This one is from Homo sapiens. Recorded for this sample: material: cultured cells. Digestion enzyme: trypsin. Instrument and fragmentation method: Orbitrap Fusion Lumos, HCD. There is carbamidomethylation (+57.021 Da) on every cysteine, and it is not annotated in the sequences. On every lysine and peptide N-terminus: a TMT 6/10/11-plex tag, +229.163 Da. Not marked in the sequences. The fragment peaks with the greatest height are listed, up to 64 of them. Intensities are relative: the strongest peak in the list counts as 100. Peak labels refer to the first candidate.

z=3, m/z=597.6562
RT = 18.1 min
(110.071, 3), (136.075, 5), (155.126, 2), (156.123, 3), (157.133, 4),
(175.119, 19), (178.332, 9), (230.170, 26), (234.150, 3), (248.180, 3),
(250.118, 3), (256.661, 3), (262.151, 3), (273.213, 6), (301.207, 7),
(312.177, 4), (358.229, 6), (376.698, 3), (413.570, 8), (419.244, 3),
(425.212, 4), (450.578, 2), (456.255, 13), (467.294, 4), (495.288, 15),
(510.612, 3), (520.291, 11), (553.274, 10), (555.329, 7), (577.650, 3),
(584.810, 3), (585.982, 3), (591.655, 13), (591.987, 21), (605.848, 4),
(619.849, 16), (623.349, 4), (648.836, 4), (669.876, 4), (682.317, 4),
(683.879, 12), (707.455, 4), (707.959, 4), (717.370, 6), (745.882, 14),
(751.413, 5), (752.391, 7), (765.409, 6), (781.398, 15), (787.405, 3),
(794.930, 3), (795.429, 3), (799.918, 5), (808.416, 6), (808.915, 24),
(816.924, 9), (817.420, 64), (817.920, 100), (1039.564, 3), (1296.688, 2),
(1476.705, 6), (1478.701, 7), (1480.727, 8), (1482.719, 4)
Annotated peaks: 175.119 y1, 262.151 y2, 425.212 y3, 553.274 y4, 682.317 y5, 1039.564 y6, 520.291 y6++, 584.810 y7++, 1296.688 y8, 648.836 y8++, 717.370 y9++, 745.882 y10++, 301.207 b1, 358.229 b2, 495.288 b3, 623.349 b4, 312.177 b4++, 752.391 b5, 376.698 b5++, 555.329 b6++, 619.849 b7++, 683.879 b8++, 765.409 b9++, 808.915 b10++, 799.918 b10-H2O++, 273.213 a1, 467.294 a3, 591.655 parent-H2O+++, 591.987 parent-NH3+++, 110.071 H immonium, 136.075 Y immonium, 230.170 cleaved tag
Candidate sequences: {"AGHQEKEQYSR": 0.99}
Molecular formula: C71[13C]8H125N21[15N]2O24; Mass error: -0.5 ppm; Species: Homo sapiens; Measured neutral mass: 1789.947 Da